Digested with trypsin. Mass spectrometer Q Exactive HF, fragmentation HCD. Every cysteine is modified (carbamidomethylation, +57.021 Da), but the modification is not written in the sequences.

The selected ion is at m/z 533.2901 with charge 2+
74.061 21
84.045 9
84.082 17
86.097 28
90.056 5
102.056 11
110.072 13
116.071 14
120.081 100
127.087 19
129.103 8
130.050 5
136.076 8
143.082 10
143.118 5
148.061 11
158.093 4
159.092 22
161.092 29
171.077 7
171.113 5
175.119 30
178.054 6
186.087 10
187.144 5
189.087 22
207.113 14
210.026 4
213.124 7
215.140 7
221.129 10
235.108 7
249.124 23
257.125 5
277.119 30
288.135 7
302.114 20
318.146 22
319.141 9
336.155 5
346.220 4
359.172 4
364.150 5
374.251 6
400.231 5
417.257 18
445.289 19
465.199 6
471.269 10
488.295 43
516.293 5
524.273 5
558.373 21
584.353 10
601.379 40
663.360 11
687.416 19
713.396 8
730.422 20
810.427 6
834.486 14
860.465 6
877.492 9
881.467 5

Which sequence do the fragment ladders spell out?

Taking the precursor at m/z 533.2901 with its charge of 2+, we get a neutral mass of 1064.566 Da.

The y series is read from the C-terminus and starts from water plus a proton (19.018):
y1 175.119: +156.101 = R
y2 346.220: +171.101 = K(+43.01)
y3 417.257: +71.037 = A
y4 488.295: +71.038 = A
y5 601.379: +113.084 = L/I
y6 730.422: +129.043 = E
y7 877.492: +147.070 = F
What remains between the final y ion and the whole peptide (MH+)? 188.08 = perhaps G + M, or S + T (order unknown)

b ions read from the N-terminal end; the starting point is a proton (1.007):
b2 189.087: +188.080 = perhaps G + M, or S + T (order unknown)
b3 336.155: +147.068 = F
b4 465.199: +129.044 = E

Together the steps give (188.080 Da)FELAAK(carb)R, with each open stretch written as its mass. Each L may be isoleucine.

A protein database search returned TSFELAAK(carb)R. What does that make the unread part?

TS accounts for the 188.080 gap (calc. 188.080).
The whole peptide comes to 1064.561 Da, against 1064.566 measured.

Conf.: probable, 90%
Marked peaks: a(1) = 74.061 | imm E-H2O = 84.045 | imm L/I = 86.097 | imm E = 102.056 | imm F = 120.081 | AA internal = 143.082 | y(1)-NH3 = 158.093 | a(2) = 161.092 | b(2)-H2O = 171.077 | y(1) = 175.119 | b(2) = 189.087 | SF-CO internal = 207.113 | SF internal = 235.108 | FE-CO internal = 249.124 | FE internal = 277.119 | b(3)-H2O = 318.146 | b(3) = 336.155 | y(2) = 346.220 | SFE internal = 364.150 | y(3)-NH3 = 400.231 | y(3) = 417.257 | b(4) = 465.199 | y(4)-NH3 = 471.269 | y(4) = 488.295 | y(5)-NH3 = 584.353 | y(5) = 601.379 | y(6)-NH3 = 713.396 | y(6) = 730.422 | y(7)-NH3 = 860.465 | y(7) = 877.492